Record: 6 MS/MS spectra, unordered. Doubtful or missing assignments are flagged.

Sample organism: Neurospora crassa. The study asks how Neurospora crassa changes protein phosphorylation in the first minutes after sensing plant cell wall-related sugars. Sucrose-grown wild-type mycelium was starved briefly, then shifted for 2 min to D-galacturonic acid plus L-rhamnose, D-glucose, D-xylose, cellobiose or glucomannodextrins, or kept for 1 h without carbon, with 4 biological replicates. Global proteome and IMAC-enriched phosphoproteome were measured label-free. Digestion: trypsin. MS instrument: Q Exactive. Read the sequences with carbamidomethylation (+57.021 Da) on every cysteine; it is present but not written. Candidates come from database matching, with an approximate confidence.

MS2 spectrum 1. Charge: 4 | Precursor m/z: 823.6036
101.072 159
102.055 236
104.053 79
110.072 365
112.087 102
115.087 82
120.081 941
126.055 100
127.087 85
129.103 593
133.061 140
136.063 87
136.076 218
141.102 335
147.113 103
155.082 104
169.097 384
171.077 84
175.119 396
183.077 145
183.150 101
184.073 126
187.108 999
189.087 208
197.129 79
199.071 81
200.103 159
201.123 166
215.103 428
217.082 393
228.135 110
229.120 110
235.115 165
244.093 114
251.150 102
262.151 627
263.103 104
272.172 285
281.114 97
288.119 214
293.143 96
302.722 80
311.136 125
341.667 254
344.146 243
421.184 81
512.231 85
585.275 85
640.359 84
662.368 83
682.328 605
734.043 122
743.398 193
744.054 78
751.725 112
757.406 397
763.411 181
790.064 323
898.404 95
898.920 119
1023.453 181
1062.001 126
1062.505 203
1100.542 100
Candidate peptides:
* DVEAQDFDES[+79.9663]ELDDLHLSKPEDPHADSR with an M+2 precursor, 55%
* DVEAQDFDESELDDLHLS[+79.9663]KPEDPHADSR with an M+2 precursor, 35%
The fragments leave the site open.
Annotation for the leading candidate: y1 (175.119), y2 (262.151), y5 (585.275), y5^2 (293.143), y6 (682.328), y6^2 (341.667), y9 (1023.453), y9^2 (512.231), b2 (215.103), b3 (344.146), a2 (187.108), int. DPHA (421.184), imm(Q) (101.072), imm(E) (102.055), imm(H) (110.072), imm(R-NH3) (112.087), imm(F) (120.081)

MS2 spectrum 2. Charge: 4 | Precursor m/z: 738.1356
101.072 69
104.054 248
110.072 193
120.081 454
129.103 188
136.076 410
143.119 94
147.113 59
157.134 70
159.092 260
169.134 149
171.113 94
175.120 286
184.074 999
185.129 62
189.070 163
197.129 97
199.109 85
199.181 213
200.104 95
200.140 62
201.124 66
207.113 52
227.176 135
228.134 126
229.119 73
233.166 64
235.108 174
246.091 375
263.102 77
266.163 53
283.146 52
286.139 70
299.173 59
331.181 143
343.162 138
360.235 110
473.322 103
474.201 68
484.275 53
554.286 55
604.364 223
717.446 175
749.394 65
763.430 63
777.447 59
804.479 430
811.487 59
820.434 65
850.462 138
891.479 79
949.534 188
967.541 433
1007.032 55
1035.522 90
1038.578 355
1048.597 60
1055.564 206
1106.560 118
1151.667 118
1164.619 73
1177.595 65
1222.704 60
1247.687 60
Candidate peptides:
* MGGLDFAGGTPVHISSGAAALAYSLMLGKR with an M+1 precursor, 90%
Annotation: y1 (175.120), y3 (360.235), y4 (473.322), y5 (604.364), y6 (717.446), y7 (804.479), y8 (967.541), y8^2 (484.275), y9 (1038.578), y10 (1151.667), y11 (1222.704), y24^2 (1164.619), b2 (189.070), b3 (246.091), b5 (474.201), y8-H2O (949.534), int. GL-CO (143.119), int. AL-CO (157.134), int. PV-CO (169.134), int. GL (171.113), int. AL (185.129), int. PV (197.129), int. TP (199.109), int. GAA (200.104), int. IS (201.124), int. AY-CO (207.113), int. GGL (228.134), int. LD (229.119), int. AY (235.108), int. DF (263.102), int. GLD (286.139), int. GGLD (343.162), imm(M) (104.054), imm(H) (110.072), imm(F) (120.081), imm(Y) (136.076)

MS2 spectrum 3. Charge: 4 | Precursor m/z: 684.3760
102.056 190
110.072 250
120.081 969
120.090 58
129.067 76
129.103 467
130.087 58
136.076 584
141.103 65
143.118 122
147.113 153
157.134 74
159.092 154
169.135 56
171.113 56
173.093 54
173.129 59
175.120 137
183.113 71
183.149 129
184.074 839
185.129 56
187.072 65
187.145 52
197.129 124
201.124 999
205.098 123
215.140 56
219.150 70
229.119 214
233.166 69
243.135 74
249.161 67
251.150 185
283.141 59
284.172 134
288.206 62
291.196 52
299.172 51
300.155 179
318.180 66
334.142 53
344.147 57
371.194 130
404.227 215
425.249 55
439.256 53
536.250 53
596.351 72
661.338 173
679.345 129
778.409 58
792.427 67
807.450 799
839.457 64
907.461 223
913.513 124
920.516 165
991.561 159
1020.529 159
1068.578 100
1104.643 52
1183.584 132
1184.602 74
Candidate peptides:
* DLDLALHEIYLFGELALPNAGLAHK with an M+1 precursor, 99%
Annotation: y1 (147.113), y2 (284.172), y6 (596.351), y8 (807.450), y8^2 (404.227), y9 (920.516), y10 (991.561), y11 (1104.643), b2 (229.119), b3 (344.147), b7 (778.409), b8 (907.461), b9 (1020.529), b10 (1183.584), y1-H2O (129.103), y1-NH3 (130.087), a2 (201.124), int. AG (129.067), int. GL-CO (143.118), int. LA-CO (157.134), int. GL (171.113), int. LA (185.129), int. GE (187.072), int. FG (205.098), int. EI-CO (215.140), int. EI (243.135), int. LH (251.150), int. PNA (283.141), int. DLA (300.155), int. LFG (318.180), int. FGE (334.142), int. GELA (371.194), imm(E) (102.056), imm(H) (110.072), imm(F) (120.081), imm(Y) (136.076)

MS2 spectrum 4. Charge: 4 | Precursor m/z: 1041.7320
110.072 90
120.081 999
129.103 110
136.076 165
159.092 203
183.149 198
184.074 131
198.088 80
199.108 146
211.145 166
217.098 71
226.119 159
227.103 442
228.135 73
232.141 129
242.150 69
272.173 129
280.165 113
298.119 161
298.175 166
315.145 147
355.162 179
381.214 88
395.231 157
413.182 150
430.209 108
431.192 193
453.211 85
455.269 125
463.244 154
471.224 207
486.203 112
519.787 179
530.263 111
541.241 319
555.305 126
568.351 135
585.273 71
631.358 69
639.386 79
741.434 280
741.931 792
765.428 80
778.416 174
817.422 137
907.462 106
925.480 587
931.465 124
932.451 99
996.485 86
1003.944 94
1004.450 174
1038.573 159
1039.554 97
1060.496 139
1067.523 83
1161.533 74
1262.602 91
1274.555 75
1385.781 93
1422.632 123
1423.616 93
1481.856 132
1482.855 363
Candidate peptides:
* SPGTQPPLFIAGSFSEPEWQPQ[+0.9840]EMVCTTGADGEHVFTK, 55%
* SPGTQPPLFIAGSFSEPEWQ[+0.9840]PQEMVCTTGADGEHVFTK, 20%
* SPGTQPPLFIAGSFSEPEWQPQEMVCTTGADGEHVFTK with an M+1 precursor, 10%
The 1 Da shift has two readings: isotope or deamidation.
Annotation for the leading candidate: y3 (395.231), y5 (631.358), y7 (817.422), y8 (932.451), y10 (1060.496), y11 (1161.533), y12 (1262.602), y13 (1422.632), y18^2 (1004.450), y22^2 (1274.555), b5 (471.224), b8 (778.416), b9 (925.480), b10 (1038.573), y1-H2O (129.103), b5-H2O (453.211), b9-H2O (907.462), int. IAG (242.150), int. QPQ[+0.9840] (355.162), int. PEW (413.182), int. PPLF (455.269), int. PEWQ (541.241), int. PPLFI (568.351), int. PPLFIA (639.386), imm(H) (110.072), imm(F) (120.081), imm(W) (159.092)

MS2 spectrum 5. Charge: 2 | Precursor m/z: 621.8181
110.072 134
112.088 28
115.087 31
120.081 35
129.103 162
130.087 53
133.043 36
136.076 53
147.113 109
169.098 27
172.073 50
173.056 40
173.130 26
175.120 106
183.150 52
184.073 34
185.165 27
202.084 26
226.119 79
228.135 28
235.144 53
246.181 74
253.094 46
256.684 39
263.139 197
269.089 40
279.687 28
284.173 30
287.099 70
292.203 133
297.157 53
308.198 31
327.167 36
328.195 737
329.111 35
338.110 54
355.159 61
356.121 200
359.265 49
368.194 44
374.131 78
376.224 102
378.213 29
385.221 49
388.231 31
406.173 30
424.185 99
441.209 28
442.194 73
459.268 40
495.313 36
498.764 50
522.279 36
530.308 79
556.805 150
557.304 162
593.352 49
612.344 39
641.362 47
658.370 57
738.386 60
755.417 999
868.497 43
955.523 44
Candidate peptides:
* DGNSLPQAANVR with an M+1 precursor, 99%
Annotation: y1 (175.120), y3 (388.231), y4 (459.268), y5 (530.308), y6 (658.370), y7 (755.417), y7^2 (378.213), y8 (868.497), b2 (173.056), b3 (287.099), b4 (374.131), y7-NH3 (738.386), b3-H2O (269.089), b4-H2O (356.121), int. PQA (297.157), int. PQAA (368.194), imm(R-NH3) (112.088)

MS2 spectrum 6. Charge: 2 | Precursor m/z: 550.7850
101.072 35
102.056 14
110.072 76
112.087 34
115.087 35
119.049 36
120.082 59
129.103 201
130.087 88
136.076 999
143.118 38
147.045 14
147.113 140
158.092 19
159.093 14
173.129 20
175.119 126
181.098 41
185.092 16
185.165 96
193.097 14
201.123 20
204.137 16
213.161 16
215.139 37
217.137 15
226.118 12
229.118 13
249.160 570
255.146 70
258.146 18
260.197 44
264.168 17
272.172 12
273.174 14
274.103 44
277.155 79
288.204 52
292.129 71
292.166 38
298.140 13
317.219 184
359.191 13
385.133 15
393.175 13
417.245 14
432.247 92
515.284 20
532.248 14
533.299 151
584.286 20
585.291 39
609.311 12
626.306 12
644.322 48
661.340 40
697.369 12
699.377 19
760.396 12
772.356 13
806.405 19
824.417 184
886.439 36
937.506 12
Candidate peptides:
* YIYQTN[+0.9840]GIK, 99%
Annotation: y1 (147.113), y2 (260.197), y3 (317.219), y4 (432.247), y5 (533.299), y7 (824.417), y8 (937.506), b2 (277.155), y1-H2O (129.103), y1-NH3 (130.087), y5-H2O (515.284), y5-H2O^2 (258.146), y6-NH3 (644.322), y7-H2O (806.405), a2 (249.160), int. TN[+0.9840]G (274.103), int. YQ (292.129), int. YQT (393.175), imm(Q) (101.072), imm(Y) (136.076)